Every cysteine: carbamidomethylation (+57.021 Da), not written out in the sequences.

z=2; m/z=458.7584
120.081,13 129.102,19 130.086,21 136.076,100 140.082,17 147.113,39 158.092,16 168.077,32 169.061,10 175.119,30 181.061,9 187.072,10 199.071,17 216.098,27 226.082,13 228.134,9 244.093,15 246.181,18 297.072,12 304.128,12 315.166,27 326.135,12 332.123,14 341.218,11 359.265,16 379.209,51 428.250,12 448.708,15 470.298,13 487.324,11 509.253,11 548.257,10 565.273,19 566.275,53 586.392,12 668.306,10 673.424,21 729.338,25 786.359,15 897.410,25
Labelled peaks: 147.113 = y1 +K | 246.181 = y2 +V | 359.265 = y3 +L | 487.324 = y4 +Q | 586.392 = y5 +V | 673.424 = y6 +S | 244.093 = b2 +NE | 129.102 = y1-H2O | 130.086 = y1-NH3 | 470.298 = y4-NH3 | 226.082 = b2-H2O | 216.098 = a2 | 315.166 = SVQ internal | 341.218 = VQL internal | 428.250 = SVQL internal
Best hit: NESVQLVK
Estimated probability: 0.99
PTMs: none; Precursor mass error: -0.3 ppm; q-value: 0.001; Precursor neutral mass: 915.502 Da

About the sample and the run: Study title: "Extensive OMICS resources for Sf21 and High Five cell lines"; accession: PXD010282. The study covers Spodoptera frugiperda and Trichoplusia ni. Conditions of this sample: strain: Sf21; material: cells; extract: tryptic peptides, high pH reversed-phase prefractionated; method: MaxQuant Andromeda peak list, HCD FTMS. Proteolytic enzyme: trypsin. Charge deconvolution was applied to those fragments whose charge was readable.